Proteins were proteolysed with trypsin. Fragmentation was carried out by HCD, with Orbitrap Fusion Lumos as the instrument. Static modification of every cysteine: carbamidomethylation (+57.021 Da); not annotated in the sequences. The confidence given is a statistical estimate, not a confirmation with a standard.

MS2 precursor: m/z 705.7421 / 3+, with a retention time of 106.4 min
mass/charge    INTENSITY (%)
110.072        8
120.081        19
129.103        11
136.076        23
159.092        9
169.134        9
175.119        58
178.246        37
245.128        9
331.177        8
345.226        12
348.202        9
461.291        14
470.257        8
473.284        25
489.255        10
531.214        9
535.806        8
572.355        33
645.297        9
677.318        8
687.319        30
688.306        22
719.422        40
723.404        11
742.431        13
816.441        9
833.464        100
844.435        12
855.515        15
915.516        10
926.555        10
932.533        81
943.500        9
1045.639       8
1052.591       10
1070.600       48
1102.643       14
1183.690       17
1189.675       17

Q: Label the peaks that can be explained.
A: imm H at 110.07, imm F at 120.08, y1 at 175.12, y3 at 345.23, b3 at 348.20, b4 at 461.29, y4 at 473.28, b11(2+) at 535.81, y5 at 572.36, y6 at 719.42, b7 at 742.43, y7-17 at 816.44, y7 at 833.46, b8 at 855.52, y8-17 at 915.52, b9 at 926.56, y8 at 932.53, b11-18 at 1052.59, b11 at 1070.60, y10 at 1102.64, b12 at 1183.69, y11 at 1189.68

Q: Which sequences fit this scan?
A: {"LPHLPPSLASGIVNFVQGLR": "99%"}

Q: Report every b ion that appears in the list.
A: b3, b4, b7, b8, b9, b11 and b12.

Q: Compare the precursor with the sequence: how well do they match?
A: The computed m/z is 705.7406; the error is therefore +2.1 ppm.

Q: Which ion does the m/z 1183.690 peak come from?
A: The peak at m/z 1183.690 belongs to b12, i.e. the first 12 residues (LPHLPPSLASGI), charge 1+.